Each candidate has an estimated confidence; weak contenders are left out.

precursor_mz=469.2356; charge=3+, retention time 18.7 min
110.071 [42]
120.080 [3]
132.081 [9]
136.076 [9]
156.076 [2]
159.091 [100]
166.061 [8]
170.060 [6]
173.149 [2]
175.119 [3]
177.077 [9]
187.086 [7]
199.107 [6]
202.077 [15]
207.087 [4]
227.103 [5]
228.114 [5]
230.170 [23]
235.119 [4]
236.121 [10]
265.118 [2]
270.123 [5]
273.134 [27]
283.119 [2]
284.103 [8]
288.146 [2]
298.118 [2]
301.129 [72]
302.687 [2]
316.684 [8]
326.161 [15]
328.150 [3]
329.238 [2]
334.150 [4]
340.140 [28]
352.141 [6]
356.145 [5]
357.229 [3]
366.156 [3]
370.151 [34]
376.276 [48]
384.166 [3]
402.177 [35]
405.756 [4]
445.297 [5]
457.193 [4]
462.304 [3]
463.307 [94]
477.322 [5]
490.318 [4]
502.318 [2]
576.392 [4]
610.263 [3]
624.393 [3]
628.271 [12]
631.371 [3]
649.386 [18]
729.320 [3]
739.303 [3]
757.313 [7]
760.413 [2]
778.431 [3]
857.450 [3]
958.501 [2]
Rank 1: HYTPEEWSK(tmt), almost certain
Modified residues: a TMT 6/10/11-plex tag on K9; Molecular formula: C62[13C]4H93N14[15N]O19; Monoisotopic mass: 1404.6877 Da; Explained intensity: 70%; Protein: GMP reductase (guaC, A0A411DS25); Protein positions: 78-86; Precursor neutral mass: 1404.685 Da; Order not shown by the fragments: H1-Y2, P4-E5
Peak assignments: 110.071 [imm H]; 136.076 [imm Y]; 159.091 [imm W]; 199.107 [internal TP]; 227.103 [internal PE]; 230.170 [cleaved tag]; 265.118 [internal YT]; 273.134 [a2]; 283.119 [b2-H2O]; 301.129 [b2]; 316.684 [y3-NH3 2+]; 328.150 [internal TPE]; 356.145 [internal PEE]; 376.276 [y1]; 384.166 [b3-H2O]; 402.177 [b3]; 445.297 [y2-H2O]; 457.193 [internal TPEE]; 463.307 [y2]; 610.263 [b5-H2O]; 628.271 [b5]; 631.371 [y3-H2O]; 649.386 [y3]; 729.320 [a6]; 739.303 [b6-H2O]; 757.313 [b6]; 760.413 [y4-H2O]; 778.431 [y4]

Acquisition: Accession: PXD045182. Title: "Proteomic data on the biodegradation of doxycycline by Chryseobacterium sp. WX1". The biological source of the sample is Chryseobacterium sp. P567. Proteolysis was carried out with trypsin. The instrument in this experiment was Orbitrap Exploris 480; ions were fragmented by HCD.